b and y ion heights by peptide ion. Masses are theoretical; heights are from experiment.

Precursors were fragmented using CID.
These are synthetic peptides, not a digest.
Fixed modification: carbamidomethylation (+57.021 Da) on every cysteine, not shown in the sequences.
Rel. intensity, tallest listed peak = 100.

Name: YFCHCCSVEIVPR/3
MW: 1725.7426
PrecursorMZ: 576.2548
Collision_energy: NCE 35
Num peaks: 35
175.119 1 y1
186.124 1 y3 2+
242.666 1 y4 2+
272.172 14 y2
307.187 1 y5 2+
311.139 4 b2
356.721 3 y6 2+
371.240 25 y3
384.633 1 b5 2+
400.237 1 y7 2+
464.649 4 b6 2+
471.170 2 b3
480.253 2 y8 2+
484.324 59 y4
508.165 11 b7 2+
557.699 29 b8 2+
560.268 3 y9 2+
608.229 9 b4
613.367 100 y5
622.220 44 b9 2+
628.797 3 y10 2+
678.762 18 b10 2+
708.813 36 y11 2+
712.435 13 y6
728.296 5 b11 2+
768.259 2 b5
782.347 3 y12 2+
799.467 5 y7
928.290 4 b6
959.498 1 y8
1015.322 6 b7
1114.390 6 b8
1119.529 1 y9
1243.433 2 b9
1356.517 1 b10

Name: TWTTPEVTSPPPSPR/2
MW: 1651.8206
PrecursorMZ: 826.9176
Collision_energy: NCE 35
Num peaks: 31
272.172 3 y2
288.134 8 b2
359.204 1 y3
369.201 1 y7 2+
389.182 1 b3
456.257 2 y4
469.259 1 y9 2+
490.230 4 b4
553.309 7 y5
582.306 7 y11 2+
587.282 1 b5
632.830 5 y12 2+
650.362 100 y6
683.354 7 y13 2+
716.325 3 b6
737.394 20 y7
776.394 1 y14 2+
815.393 5 b7
838.442 18 y8
916.441 5 b8
937.510 5 y9
1003.473 26 b9
1066.553 2 y10
1100.526 2 b10
1163.605 66 y11
1197.579 1 b11
1264.653 8 y12
1294.631 1 b12
1365.701 15 y13
1381.663 5 b13
1478.716 1 b14

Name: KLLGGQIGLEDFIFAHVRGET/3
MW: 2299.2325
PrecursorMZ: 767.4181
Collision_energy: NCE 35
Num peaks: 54
235.160 1 b5 2+
242.186 2 b2
249.108 3 y2
281.153 2 y5 2+
299.190 4 b6 2+
306.130 1 y3
349.683 15 y6 2+
355.270 10 b3
384.242 6 b8 2+
385.201 12 y7 2+
412.292 6 b4
458.735 20 y8 2+
462.231 21 y4
469.313 9 b5
505.306 4 b10 2+
515.277 9 y9 2+
561.299 36 y5
562.819 23 b11 2+
588.812 37 y10 2+
597.372 10 b6
636.353 37 b12 2+
646.325 15 y11 2+
692.895 25 b13 2+
698.358 100 y6
710.456 46 b7
710.846 46 y12 2+
769.395 5 y7
795.899 20 y14 2+
801.948 7 b15 2+
852.441 25 y15 2+
870.478 27 b16 2+
880.561 8 b9
916.464 97 y8
916.471 97 y16 2+
920.012 14 b17 2+
944.981 19 y17 2+
973.492 74 y18 2+
1009.604 14 b10
1026.573 12 b19 2+
1030.034 86 y19 2+
1086.576 67 y20 2+
1091.094 14 b20 2+
1124.631 38 b11
1176.616 11 y10
1271.699 20 b12
1291.643 11 y11
1384.783 14 b13
1420.686 5 y12
1531.852 3 b14
1533.770 1 y13
1590.791 4 y14
1602.889 5 b15
1703.875 1 y15
1739.948 1 b16

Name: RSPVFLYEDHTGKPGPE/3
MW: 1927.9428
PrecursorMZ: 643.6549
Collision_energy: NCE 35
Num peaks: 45
244.140 4 b2
245.113 39 y2
264.145 1 y5 2+
294.169 3 b5 2+
302.135 11 y3
341.193 2 b3
343.179 1 y7 2+
350.711 6 b6 2+
399.187 100 y4
411.709 33 y8 2+
432.242 6 b7 2+
440.262 20 b4
469.222 31 y9 2+
527.282 12 y5
533.744 11 y10 2+
554.277 4 b9 2+
584.304 81 y6
587.330 51 b5
615.275 23 y11 2+
622.807 88 b10 2+
671.817 4 y12 2+
673.330 62 b11 2+
685.352 95 y7
700.414 95 b6
745.352 11 y13 2+
765.889 76 b13 2+
814.415 6 b14 2+
822.410 30 y8
842.926 35 b15 2+
843.412 35 y15 2+
863.477 38 b7
886.928 21 y16 2+
891.452 18 b16 2+
937.437 24 y9
992.520 54 b8
1066.480 13 y10
1107.547 93 b9
1229.543 8 y11
1244.606 4 b10
1342.627 1 y12
1345.654 1 b11
1402.675 1 b12
1489.696 1 y13
1530.770 1 b13
1588.764 1 y14

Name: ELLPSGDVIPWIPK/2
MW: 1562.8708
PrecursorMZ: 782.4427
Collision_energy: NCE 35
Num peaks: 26
243.134 4 b2
244.166 6 y2
356.218 6 b3
357.250 5 y3
453.271 1 b4
540.303 1 b5
543.329 1 y4
556.311 1 y10 2+
597.324 1 b6
604.837 100 y11 2+
640.382 46 y5
661.379 17 y12 2+
712.351 1 b7
753.466 9 y6
811.420 3 b8
852.534 4 y7
924.504 24 b9
967.561 2 y8
1021.556 1 b10
1024.583 4 y9
1111.615 2 y10
1207.636 3 b11
1208.667 59 y11
1320.720 16 b12
1321.751 6 y12
1417.773 1 b13

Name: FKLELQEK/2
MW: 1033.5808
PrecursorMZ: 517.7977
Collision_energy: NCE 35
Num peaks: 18
147.113 2 y1
259.153 7 y4 2+
276.155 27 y2
276.171 27 b2
316.194 4 b5 2+
380.216 4 y6 2+
380.224 4 b6 2+
389.255 30 b3
404.214 12 y3
444.263 32 y7 2+
444.745 32 b7 2+
518.297 1 b4
631.381 9 b5
646.341 34 y5
759.425 100 y6
759.440 100 b6
887.520 13 y7
888.483 15 b7

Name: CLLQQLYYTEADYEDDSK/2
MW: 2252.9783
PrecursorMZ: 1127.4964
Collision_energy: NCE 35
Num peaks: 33
349.172 2 y3
387.206 16 b3
464.199 10 y4
515.265 10 b4
536.209 3 y9 2+
593.241 13 y5
643.323 13 b5
668.265 1 y11 2+
756.305 52 y6
756.407 52 b6
806.339 2 y13 2+
870.368 2 y14 2+
871.332 33 y7
919.471 36 b7
942.369 44 y8
990.939 15 y16 2+
1047.481 3 y17 2+
1071.411 40 y9
1082.534 45 b8
1172.459 100 y10
1183.582 13 b9
1312.624 8 b10
1335.522 97 y11
1383.661 14 b11
1498.586 98 y12
1498.688 98 b12
1611.670 26 y13
1661.752 7 b13
1739.728 17 y14
1790.794 5 b14
1867.787 7 y15
1905.821 2 b15
1980.871 2 y16

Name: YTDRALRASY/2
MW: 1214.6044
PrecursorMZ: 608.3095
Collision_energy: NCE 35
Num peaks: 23
182.081 3 y1
265.118 2 b2
269.113 4 y2
304.145 1 b5 2+
340.150 1 y3
360.687 1 b6 2+
380.145 1 b3
418.741 58 y7 2+
438.738 16 b7 2+
474.257 4 b8 2+
476.254 4 y8 2+
496.251 5 y4
517.773 29 b9 2+
526.778 100 y9 2+
536.246 5 b4
680.373 9 y6
720.367 5 b6
836.474 1 y7
876.469 1 b7
947.506 1 b8
951.501 1 y8
1034.538 1 b9
1052.548 1 y9